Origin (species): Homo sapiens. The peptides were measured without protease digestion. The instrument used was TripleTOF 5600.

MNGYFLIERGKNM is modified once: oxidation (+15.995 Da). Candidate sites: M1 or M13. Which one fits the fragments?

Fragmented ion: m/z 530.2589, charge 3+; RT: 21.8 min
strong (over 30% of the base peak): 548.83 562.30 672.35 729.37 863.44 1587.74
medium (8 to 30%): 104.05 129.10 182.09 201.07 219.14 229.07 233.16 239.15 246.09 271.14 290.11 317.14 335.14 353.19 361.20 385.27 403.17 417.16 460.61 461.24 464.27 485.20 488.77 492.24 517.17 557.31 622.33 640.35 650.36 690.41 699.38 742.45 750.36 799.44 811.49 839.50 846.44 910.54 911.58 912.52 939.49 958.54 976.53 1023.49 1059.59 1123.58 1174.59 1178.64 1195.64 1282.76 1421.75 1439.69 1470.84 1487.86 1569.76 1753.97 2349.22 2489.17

MNGYFLIERGKNM[Oxidation], modified at M13. Fits M13, not M1: y11²⁺ at 672.35, y12²⁺ at 729.37 and y7 at 863.44.

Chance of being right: 99%
Peaks accounted for:
- y11²⁺, 672.35
- y12²⁺, 729.37
- y7, 863.44
- y9²⁺, 562.30
- y9, 1123.58
- int NGY, 335.14
- imm M, 104.05
- y6, 750.36
- y8, 976.53
- b2, 246.09
- y12-H2O, 1439.69
- b2-NH3, 229.07
- y8²⁺, 488.77
- y11-CH4SO²⁺, 640.35